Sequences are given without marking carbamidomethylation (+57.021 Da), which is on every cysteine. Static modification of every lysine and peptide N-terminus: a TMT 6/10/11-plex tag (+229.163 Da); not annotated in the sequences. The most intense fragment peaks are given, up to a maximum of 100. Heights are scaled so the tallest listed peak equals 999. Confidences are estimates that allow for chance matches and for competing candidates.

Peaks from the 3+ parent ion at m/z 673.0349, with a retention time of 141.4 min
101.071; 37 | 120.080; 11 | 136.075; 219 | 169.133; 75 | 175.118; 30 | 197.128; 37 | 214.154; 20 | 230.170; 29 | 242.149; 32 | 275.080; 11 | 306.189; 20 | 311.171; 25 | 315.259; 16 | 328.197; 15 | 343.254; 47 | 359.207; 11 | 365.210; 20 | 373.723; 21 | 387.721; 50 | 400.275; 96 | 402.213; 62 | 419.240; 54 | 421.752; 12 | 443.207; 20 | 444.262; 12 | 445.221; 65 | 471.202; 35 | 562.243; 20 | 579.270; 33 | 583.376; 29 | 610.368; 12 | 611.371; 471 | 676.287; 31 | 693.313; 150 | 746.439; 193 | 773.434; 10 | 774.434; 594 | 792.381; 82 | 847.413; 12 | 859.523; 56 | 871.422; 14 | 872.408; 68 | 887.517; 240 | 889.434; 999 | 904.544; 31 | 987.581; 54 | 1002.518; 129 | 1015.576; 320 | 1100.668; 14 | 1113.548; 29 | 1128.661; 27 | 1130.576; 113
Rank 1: LGPNYLQIPVNCPFR, 0.99
PTMs: only the fixed ones
Elemental formula: C90[13C]4H146N23[15N]O23S
Calculated mass: 2016.0818 Da
Backbone bonds with an ion: 12 of 14
Organism: Felis catus
Measured neutral mass: 2016.083 Da
Explained peaks: 101.071 Imm-Q, 120.080 Imm-F, 136.075 Imm-Y, 169.133 PV-CO internal, 175.118 y1, 197.128 PV internal, 214.154 LQ-CO internal, 230.170 tag ion, 242.149 LQ internal, 275.080 NC internal, 311.171 PVN internal, 315.259 a1, 343.254 b1, 400.275 b2, 402.213 y3-NH3, 419.240 y3, 445.221 y7^2+, 471.202 PVNC internal, 562.243 y4-NH3, 579.270 y4, 583.376 a4, 611.371 b4, 676.287 y5-NH3, 693.313 y5, 746.439 a5, 774.434 b5, 792.381 y6, 859.523 a6, 872.408 y7-NH3, 887.517 b6, 889.434 y7, 987.581 a7, 1002.518 y8, 1015.576 b7, 1100.668 a8, 1113.548 y9-NH3, 1128.661 b8, 1130.576 y9

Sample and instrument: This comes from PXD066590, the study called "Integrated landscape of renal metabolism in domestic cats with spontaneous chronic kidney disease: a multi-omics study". This sample is of Felis catus origin. Recorded for this sample: material: kidney medulla. Digestion: trypsin. Tandem mass spectra were obtained on Orbitrap Fusion Lumos.